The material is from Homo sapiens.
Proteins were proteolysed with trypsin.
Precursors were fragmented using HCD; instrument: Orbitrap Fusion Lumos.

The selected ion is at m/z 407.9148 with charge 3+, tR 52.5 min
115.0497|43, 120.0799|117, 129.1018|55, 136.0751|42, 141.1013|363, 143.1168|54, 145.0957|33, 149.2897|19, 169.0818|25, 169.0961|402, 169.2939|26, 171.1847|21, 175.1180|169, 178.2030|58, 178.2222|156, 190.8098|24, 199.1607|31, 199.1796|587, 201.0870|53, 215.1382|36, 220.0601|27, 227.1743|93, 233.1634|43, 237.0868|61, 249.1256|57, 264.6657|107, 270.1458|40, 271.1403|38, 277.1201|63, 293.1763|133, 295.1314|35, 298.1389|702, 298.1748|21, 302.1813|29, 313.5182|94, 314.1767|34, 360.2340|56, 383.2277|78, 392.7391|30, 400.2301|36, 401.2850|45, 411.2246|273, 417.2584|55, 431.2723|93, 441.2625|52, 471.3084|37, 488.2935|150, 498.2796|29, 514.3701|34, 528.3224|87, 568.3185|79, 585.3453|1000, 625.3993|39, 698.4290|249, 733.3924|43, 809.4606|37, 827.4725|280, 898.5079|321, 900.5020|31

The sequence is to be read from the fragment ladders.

The uncharged mass of the precursor at m/z 407.9148 (3+) is 1220.723 Da.

y fragments, read from the C-terminus, starting with one water and one proton (19.018):
y1 175.1180: +156.1002 = R
y ion 417.2584: +242.1404 = possibly E + L/I, or K + N (order not shown)
y ion 488.2935: +71.0351 = A
y ion 585.3453: +97.0518 = P
y ion 698.4290: +113.0837 = L/I
y ion 827.4725: +129.0435 = E
y ion 898.5079: +71.0354 = A
MH+ - last y ion: 323.22 = a gap, left open

Result: <323.22>AELPA<242.1404>R, incomplete where a mass is shown. Any L could be I.

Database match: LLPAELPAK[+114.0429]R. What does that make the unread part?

The gap of 323.22 is LLP, calculated 323.221.
The gap of 242.1404 is K[+114.0429], calculated 242.138.
Its calculated mass is 1220.724 Da, and the precursor gives 1220.723.

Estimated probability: 0.99
Assignments:
175.1180  y1
417.2584  y2
488.2935  y3
585.3453  y4
293.1763  y4^2
698.4290  y5
827.4725  y6
898.5079  y7
498.2796  y8^2
227.1743  b2
400.2301  y2-NH3
568.3185  y4-NH3
809.4606  y6-H2O
199.1796  a2
141.1013  int(PA-CO)
169.0961  int(PA)
201.0870  int(AE)
298.1389  int(PAE)
411.2246  int(LPAE)